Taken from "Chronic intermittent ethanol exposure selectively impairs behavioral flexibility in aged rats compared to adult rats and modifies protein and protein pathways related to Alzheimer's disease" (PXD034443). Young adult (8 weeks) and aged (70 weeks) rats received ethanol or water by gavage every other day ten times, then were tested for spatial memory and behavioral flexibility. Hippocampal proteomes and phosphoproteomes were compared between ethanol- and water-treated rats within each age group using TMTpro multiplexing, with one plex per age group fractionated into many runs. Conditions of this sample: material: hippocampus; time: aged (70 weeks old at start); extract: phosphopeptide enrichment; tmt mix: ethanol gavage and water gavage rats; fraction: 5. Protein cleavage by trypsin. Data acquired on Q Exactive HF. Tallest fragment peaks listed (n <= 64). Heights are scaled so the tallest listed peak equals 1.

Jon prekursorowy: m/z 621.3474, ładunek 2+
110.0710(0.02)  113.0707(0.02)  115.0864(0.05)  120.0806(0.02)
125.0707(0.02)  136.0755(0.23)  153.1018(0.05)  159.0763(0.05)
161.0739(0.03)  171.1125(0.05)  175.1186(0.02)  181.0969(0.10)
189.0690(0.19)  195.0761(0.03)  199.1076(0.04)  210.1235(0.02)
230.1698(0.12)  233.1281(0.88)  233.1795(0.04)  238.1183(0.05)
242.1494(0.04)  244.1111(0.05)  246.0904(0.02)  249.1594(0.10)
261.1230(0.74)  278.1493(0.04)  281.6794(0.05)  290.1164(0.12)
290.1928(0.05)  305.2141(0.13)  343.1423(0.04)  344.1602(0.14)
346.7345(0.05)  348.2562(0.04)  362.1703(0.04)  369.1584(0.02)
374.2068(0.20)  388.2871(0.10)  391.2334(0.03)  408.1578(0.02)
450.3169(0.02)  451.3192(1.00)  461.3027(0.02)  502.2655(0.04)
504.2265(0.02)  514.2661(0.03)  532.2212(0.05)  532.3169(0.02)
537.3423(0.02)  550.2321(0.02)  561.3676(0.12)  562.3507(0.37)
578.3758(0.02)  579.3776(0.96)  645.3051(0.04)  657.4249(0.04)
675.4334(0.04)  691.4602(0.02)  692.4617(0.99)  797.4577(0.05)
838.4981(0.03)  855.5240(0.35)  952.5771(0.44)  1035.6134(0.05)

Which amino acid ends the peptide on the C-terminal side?
The residue is lysine (K).

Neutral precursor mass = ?
With 1.00728 as the proton mass, (m/z − 1.00728) × 2 = 1240.680 Da.

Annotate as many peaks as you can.
451.3192 -> y1 +K(+304.21); 579.3776 -> y2 +Q; 692.4617 -> y3 +L; 855.5240 -> y4 +Y; 952.5771 -> y5 +P; 189.0690 -> b2 +MG; 290.1164 -> b3 +T; 550.2321 -> b5 +PY; 561.3676 -> y2-18; 562.3507 -> y2-17; 675.4334 -> y3-17; 838.4981 -> y4-17; 1035.6134 -> y6-18; 369.1584 -> b4-18; 532.2212 -> b5-18; 645.3051 -> b6-18; 161.0739 -> a2; 159.0763 -> internal GT; 171.1125 -> internal TP-28; 181.0969 -> internal TP-18; 199.1076 -> internal TP; 233.1281 -> internal PY-28; 242.1494 -> internal LQ; 261.1230 -> internal PY; 344.1602 -> internal TPY-18; 362.1703 -> internal TPY; 374.2068 -> internal PYL; 502.2655 -> internal PYLQ; 136.0755 -> immonium Y; 305.2141 -> cleaved tag

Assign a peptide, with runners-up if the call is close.
MGTPYLQK(+304.21)
Probability: 0.99

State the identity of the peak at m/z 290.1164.
Ion: b3. m/z: 290.1164. Corresponds to the first 3 residues (MGT), charge 1+.

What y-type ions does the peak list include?
y1, y2, y3, y4 and y5.